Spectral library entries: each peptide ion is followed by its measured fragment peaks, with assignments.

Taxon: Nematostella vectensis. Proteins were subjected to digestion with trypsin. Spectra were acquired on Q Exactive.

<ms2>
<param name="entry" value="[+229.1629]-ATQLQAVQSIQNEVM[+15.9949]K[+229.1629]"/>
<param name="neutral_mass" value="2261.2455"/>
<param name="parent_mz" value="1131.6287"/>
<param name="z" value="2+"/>
<masses>110.071 133.043 136.075 138.054 140.047 168.065 175.118 176.159 188.159 204.086 230.169 248.180 273.212 301.206 301.242 307.104 325.115 355.194 369.210 376.275 402.254 459.311 502.316 523.310 530.312 558.379 615.398 622.376 643.395 660.421 687.422 743.456 771.454 801.463 842.491 929.520 941.558 993.521 1042.613 1069.615 1090.622 1129.638 1156.650 1193.637 1240.667 1251.719 1257.696 1269.734 1321.696 1356.767 1368.751 1397.793 1427.795 1511.822 1555.858 1640.878 1668.948 1711.945 1739.933 2040.115 2041.115 2181.218 2198.246 2244.228</masses>
<heights>32 39 34 68 151 62 41 82 42 83 531 36 81 119 36 62 39 35 34 182 88 173 47 47 232 90 56 47 209 39 46 44 290 79 276 91 230 40 37 142 57 106 82 44 50 60 98 50 54 66 76 48 83 33 95 60 39 31 30 41 99 176 999 30</heights>
<ion>"" "" "" "" "" "" "" "" "" "" "whole tag" "" "a1" "b1" "" "" "" "" "" "y1" "b2" "y2-CH4SO" "a3" "y2" "b3" "y3-CH4SO" "a4" "y3" "b4" "" "y4-CH4SO" "a5" "b5" "y5-CH4SO" "b6" "y6-CH4SO" "b7" "y6" "y7-CH4SO" "b8" "" "y8-CH4SO" "b9" "y8" "" "b10-H2O" "y9-CH4SO" "b10" "y9" "y10-CH4SO" "" "b11" "y11-CH4SO" "b12" "y12-CH4SO" "b13" "y13-CH4SO" "a14" "b14" "" "" "" "" ""</ion>
</ms2>
ID confidence: confident

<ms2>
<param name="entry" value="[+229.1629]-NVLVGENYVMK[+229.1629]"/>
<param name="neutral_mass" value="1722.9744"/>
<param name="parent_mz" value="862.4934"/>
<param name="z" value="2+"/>
<masses>101.071 102.055 110.071 120.081 133.043 136.075 138.054 140.047 158.136 164.046 168.065 175.118 176.159 182.057 188.159 229.167 230.169 247.196 248.180 266.078 273.212 307.104 315.258 316.218 325.115 343.253 344.212 355.193 359.213 369.209 376.274 415.285 443.280 473.328 507.314 515.301 528.369 556.363 606.383 614.370 627.437 655.432 712.451 769.445 813.503 814.446 841.495 853.485 853.978 883.486 955.535 1012.530 1069.550 1090.605 1118.599 1168.619 1217.669 1281.703 1348.711 1380.772 1494.818 1548.823 1565.850 1566.848</masses>
<heights>32 40 113 50 45 120 63 266 74 53 59 111 192 41 106 46 999 39 115 54 33 68 48 63 34 69 388 43 32 42 458 186 468 40 294 111 55 497 105 38 45 230 77 82 43 56 97 58 138 121 118 49 311 40 111 186 112 167 49 67 61 61 113 354</heights>
<ion>"" "imm E" "" "" "" "imm Y" "" "" "" "" "" "" "" "" "" "" "whole tag" "" "" "" "" "" "" "a1" "" "" "b1" "" "" "" "y1" "a2" "b2" "" "y2" "" "a3" "b3" "y3" "" "a4" "b4" "b5" "y4" "a6" "" "b6" "parent-H2O++" "parent-NH3++" "y5" "b7" "y6" "y7" "a8" "b8" "y8" "b9" "y9" "b10" "y10" "" "" "" ""</ion>
</ms2>
ID confidence: confident

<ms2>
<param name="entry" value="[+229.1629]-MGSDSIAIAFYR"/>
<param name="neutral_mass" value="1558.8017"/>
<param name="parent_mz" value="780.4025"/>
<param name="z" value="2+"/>
<masses>110.070 112.086 115.086 116.069 120.080 136.074 140.045 157.106 158.090 164.045 168.063 175.117 176.157 185.126 188.157 206.090 229.163 230.167 244.089 248.178 266.075 272.156 283.140 284.084 289.090 301.202 307.102 321.152 333.211 338.177 361.206 376.271 401.695 410.703 418.229 468.219 473.321 485.242 489.354 502.759 505.254 531.289 556.281 620.283 669.359 689.295 707.316 740.394 771.392 792.393 820.396 853.470 891.433 940.513 1004.516 1055.524 1075.550 1142.552 1199.592 1222.594 1330.629 1384.638 1385.617 1401.663</masses>
<heights>335 59 40 44 242 209 201 32 112 31 40 469 160 41 111 50 35 999 38 112 33 30 55 32 30 31 47 107 115 51 142 273 38 53 51 61 38 35 79 29 28 48 48 220 29 36 145 38 59 56 162 33 451 349 154 32 146 34 202 44 118 109 50 344</heights>
<ion>"" "imm R-NH3" "" "" "imm F" "imm Y" "" "y1-H2O" "y1-NH3" "" "" "y1" "" "int IA" "" "" "" "whole tag" "" "" "" "int SIA" "" "" "" "" "" "y2-NH3" "a1" "y2" "b1" "" "" "" "b2" "y3-NH3" "" "y3" "" "" "b3" "" "y4" "b4" "y5" "" "b5" "y6" "parent-H2O++" "" "b6" "" "b7" "y8" "b8" "" "b9" "" "y11" "" "" "" "" ""</ion>
</ms2>
ID confidence: confident

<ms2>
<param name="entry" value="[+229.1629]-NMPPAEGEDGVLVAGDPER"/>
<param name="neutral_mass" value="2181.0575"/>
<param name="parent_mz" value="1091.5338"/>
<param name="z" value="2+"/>
<masses>101.115 112.086 138.054 140.047 144.065 168.065 175.118 176.159 186.075 188.159 199.106 204.086 226.117 230.169 244.128 247.195 266.077 266.148 307.103 316.217 325.114 344.211 355.193 369.208 376.274 383.202 395.190 401.213 447.257 473.326 475.252 572.304 573.260 581.254 644.297 696.280 712.396 743.365 854.407 854.911 856.455 869.434 995.633 1012.538 1035.023 1035.529 1083.023 1083.521 1127.565 1170.523 1307.609 1313.626 1326.612 1439.681 1513.703 1610.746 1690.792 1707.809 1708.812 1781.852 1782.858 1839.857 2024.929 2025.918</masses>
<heights>20 25 126 81 23 69 270 84 49 40 20 114 24 345 19 24 26 21 23 94 21 560 28 19 44 41 27 999 298 51 486 55 18 18 31 53 22 23 48 141 37 60 153 165 20 112 22 49 20 50 54 54 27 22 19 41 25 73 220 32 88 24 18 51</heights>
<ion>"" "imm R-NH3" "" "" "" "" "y1" "" "" "" "" "" "" "whole tag" "" "" "" "int PPA" "" "a1" "" "b1" "" "" "" "y3-H2O" "int PPAE" "y3" "a2" "" "b2" "b3" "y5" "int PPAEGE" "y6" "" "" "y7" "y17++" "" "y8" "b6" "" "y10" "" "" "parent-NH3++" "parent-NH3++ M+1" "y11" "b9" "" "y13" "b11" "" "y15" "y16" "y17-NH3" "y17" "" "b16" "" "" "" ""</ion>
</ms2>
ID confidence: confident

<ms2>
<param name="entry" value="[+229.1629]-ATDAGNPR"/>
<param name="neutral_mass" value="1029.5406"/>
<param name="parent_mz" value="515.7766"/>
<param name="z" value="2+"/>
<masses>110.071 112.087 115.086 116.070 140.081 156.076 157.108 158.092 158.135 175.119 176.159 185.103 188.159 212.138 230.149 230.169 248.180 255.144 272.171 273.211 283.941 292.128 301.206 335.133 352.161 369.187 374.259 392.221 402.254 419.280 434.764 443.234 443.583 443.917 445.296 475.027 477.247 493.763 506.771 526.306 526.640 526.974 546.343 554.274 579.015 579.349 588.317 617.344 629.297 645.338 662.364 714.359 730.346 731.385 741.369 759.380 777.388 801.382 829.386 855.394 868.017 872.418 873.415 996.490</masses>
<heights>57 147 85 28 135 22 27 143 31 246 87 36 75 101 22 472 114 732 270 125 19 28 205 48 28 94 25 31 81 25 42 48 35 19 48 40 21 60 53 25 73 48 22 21 41 26 112 18 52 300 104 109 149 204 39 504 20 129 31 113 40 203 999 44</heights>
<ion>"" "imm R-NH3" "" "" "" "" "y1-H2O" "y1-NH3" "" "y1" "" "" "" "" "" "whole tag" "" "y2-NH3" "y2" "a1" "" "" "b1" "" "" "y3-NH3" "a2" "" "b2" "" "" "y4" "" "" "" "" "" "" "parent-H2O++" "" "" "" "" "" "" "" "b4" "a5" "y6" "b5" "" "" "y7" "a6" "b6-H2O" "b6" "" "" "" "" "" "" "" ""</ion>
</ms2>
ID confidence: confident